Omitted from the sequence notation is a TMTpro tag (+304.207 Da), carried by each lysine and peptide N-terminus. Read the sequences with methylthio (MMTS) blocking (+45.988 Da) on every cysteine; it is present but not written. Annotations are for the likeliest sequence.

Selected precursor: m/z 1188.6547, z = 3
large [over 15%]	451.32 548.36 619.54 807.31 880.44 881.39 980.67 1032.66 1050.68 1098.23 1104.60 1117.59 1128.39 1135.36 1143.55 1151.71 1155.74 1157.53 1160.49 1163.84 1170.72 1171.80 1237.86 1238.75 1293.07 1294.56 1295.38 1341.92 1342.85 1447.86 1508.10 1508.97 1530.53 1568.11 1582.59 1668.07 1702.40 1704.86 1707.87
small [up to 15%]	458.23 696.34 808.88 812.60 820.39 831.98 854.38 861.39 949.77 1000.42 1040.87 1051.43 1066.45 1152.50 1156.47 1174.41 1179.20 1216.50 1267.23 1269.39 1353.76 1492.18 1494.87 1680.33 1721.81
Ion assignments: 451.32 = y1; 548.36 = y2; 619.54 = y5 2+; 880.44 = b5; 881.39 = b5 M+1; 980.67 = y3; 1066.45 = b7; 1135.36 = y12 2+; 1163.84 = b16 2+; 1237.86 = y5; 1238.75 = y5 M+1; 1293.07 = b18 2+; 1294.56 = b9; 1295.38 = b9 M+1; 1342.85 = y16 2+; 1447.86 = y7-H2O; 1508.97 = b19 2+; 1530.53 = y19 2+
Hits:
  EAMEDGEIDGN[Deamidated]KVTLDWAKPK, probability 45%
Observed mass: 3562.942 Da

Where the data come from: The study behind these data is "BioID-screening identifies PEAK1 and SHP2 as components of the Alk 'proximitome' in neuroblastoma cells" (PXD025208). Sample: Homo sapiens. Experimental condition: strain: neuroblastoma cell line expressing inducible ALK-BirA*; material: cells; extract: streptavidin pull-down of biotinylated proteins. The sample was digested using trypsin. How were the spectra acquired? On Orbitrap Fusion Lumos, using CID. Fragment masses are of low resolution, good to about 0.5 m/z.